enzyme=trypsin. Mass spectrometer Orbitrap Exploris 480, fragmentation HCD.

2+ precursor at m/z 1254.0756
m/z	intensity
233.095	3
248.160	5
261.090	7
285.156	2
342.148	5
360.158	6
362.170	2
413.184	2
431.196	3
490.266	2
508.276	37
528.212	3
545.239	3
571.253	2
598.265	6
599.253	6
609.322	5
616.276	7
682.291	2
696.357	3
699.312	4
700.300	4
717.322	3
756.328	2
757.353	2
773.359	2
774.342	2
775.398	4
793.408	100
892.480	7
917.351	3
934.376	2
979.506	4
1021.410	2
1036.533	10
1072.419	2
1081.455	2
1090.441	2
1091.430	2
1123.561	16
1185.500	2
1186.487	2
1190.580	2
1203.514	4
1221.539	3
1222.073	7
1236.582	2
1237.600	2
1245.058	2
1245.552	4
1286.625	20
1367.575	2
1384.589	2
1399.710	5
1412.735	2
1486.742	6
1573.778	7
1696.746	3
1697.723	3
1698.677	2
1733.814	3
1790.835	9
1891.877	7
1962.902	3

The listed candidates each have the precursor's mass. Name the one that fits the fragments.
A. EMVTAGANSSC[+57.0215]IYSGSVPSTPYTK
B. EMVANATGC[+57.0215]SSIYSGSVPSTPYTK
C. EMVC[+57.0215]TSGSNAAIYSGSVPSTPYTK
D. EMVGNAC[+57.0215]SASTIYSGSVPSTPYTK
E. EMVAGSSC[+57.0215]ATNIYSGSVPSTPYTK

Candidate B, EMVANATGC[+57.0215]SSIYSGSVPSTPYTK. Count of matched b and y ions: 17 for A, 27 for B, 15 for C, 15 for D and 16 for E.

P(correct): 0.99
Peaks accounted for:
248.16  y2
508.28  y4
609.32  y5
696.36  y6
793.41  y7
892.48  y8
979.51  y9
1036.53  y10
1123.56  y11
1286.63  y12
1399.71  y13
1486.74  y14
1573.78  y15
1733.81  y16
1790.84  y17
1891.88  y18
1962.90  y19
261.09  b2
360.16  b3
431.20  b4
545.24  b5
616.28  b6
717.32  b7
774.34  b8
934.38  b9
1021.41  b10
1384.59  b13
490.27  y4-H2O
775.40  y7-H2O
342.15  b3-H2O
413.18  b4-H2O
528.21  b5-NH3
598.27  b6-H2O
599.25  b6-NH3
699.31  b7-H2O
700.30  b7-NH3
756.33  b8-H2O
917.35  b9-NH3
1203.51  b12-H2O
1367.58  b13-NH3
1696.75  b17-H2O
1697.72  b17-NH3
233.10  a2
1245.06  prec-H2O(2+)
1245.55  prec-NH3(2+)
285.16  internal VAN
362.17  internal TPY